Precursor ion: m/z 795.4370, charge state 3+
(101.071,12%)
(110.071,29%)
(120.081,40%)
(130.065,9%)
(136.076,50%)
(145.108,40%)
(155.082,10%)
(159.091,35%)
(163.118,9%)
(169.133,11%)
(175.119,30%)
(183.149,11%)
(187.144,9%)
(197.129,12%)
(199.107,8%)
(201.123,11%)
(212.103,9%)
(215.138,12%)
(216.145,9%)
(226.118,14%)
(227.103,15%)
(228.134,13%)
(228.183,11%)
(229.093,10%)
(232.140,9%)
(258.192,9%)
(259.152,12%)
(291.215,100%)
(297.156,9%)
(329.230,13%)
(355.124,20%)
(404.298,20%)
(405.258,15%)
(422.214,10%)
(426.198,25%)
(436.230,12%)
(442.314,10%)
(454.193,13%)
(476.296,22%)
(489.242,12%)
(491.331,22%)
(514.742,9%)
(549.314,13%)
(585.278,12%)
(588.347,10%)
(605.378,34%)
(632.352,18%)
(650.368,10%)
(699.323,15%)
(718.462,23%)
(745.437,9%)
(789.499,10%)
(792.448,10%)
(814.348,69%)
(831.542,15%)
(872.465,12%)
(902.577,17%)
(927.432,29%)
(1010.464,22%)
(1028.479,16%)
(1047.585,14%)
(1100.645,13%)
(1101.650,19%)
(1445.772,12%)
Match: [iTRAQ4plex]-NYYNDITLNNLALINSLK[iTRAQ4plex]
Confidence: 0.99
Elemental formula: C102[13C]6H174N26[15N]2O32
Precursor error: -4.2 ppm
Intensity explained: 50%
Cleavages seen: 14 of 17
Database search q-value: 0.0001
Protein: Dynein regulatory complex subunit 4 (Gas8, Q60779)
Position in protein: 235-252
Organism: Mus musculus
Assigned peaks:
(101.071,12%) (unassigned)
(110.071,29%) (unassigned)
(120.081,40%) (unassigned)
(130.065,9%) (unassigned)
(136.076,50%) (Y immonium)
(145.108,40%) (cleaved tag)
(155.082,10%) (unassigned)
(159.091,35%) (unassigned)
(163.118,9%) (unassigned)
(169.133,11%) (unassigned)
(175.119,30%) (unassigned)
(183.149,11%) (unassigned)
(187.144,9%) (int(IT-CO))
(197.129,12%) (int(IT-H2O))
(199.107,8%) (unassigned)
(201.123,11%) (int(SL))
(212.103,9%) (unassigned)
(215.138,12%) (int(IT))
(216.145,9%) (unassigned)
(226.118,14%) (unassigned)
(227.103,15%) (unassigned)
(228.134,13%) (int(LN))
(228.183,11%) (unassigned)
(229.093,10%) (int(NN))
(232.140,9%) (unassigned)
(258.192,9%) (unassigned)
(259.152,12%) (b1)
(291.215,100%) (y1)
(297.156,9%) (unassigned)
(329.230,13%) (unassigned)
(355.124,20%) (unassigned)
(404.298,20%) (y2)
(405.258,15%) (unassigned)
(422.214,10%) (b2)
(426.198,25%) (unassigned)
(436.230,12%) (unassigned)
(442.314,10%) (unassigned)
(454.193,13%) (unassigned)
(476.296,22%) (unassigned)
(489.242,12%) (unassigned)
(491.331,22%) (y3)
(514.742,9%) (unassigned)
(549.314,13%) (unassigned)
(585.278,12%) (b3)
(588.347,10%) (y4-NH3)
(605.378,34%) (y4)
(632.352,18%) (unassigned)
(650.368,10%) (unassigned)
(699.323,15%) (b4)
(718.462,23%) (y5)
(745.437,9%) (unassigned)
(789.499,10%) (unassigned)
(792.448,10%) (unassigned)
(814.348,69%) (b5)
(831.542,15%) (y6)
(872.465,12%) (unassigned)
(902.577,17%) (y7)
(927.432,29%) (b6)
(1010.464,22%) (b7-H2O)
(1028.479,16%) (b7)
(1047.585,14%) (unassigned)
(1100.645,13%) (unassigned)
(1101.650,19%) (unassigned)
(1445.772,12%) (unassigned)

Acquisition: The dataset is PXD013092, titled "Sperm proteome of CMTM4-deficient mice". Derived from Mus musculus. Sample details: material: sperm; itraq mix: Cmtm4 knockout and wild type. The protein sample was treated with trypsin for digestion. The instrument in this experiment was Q Exactive.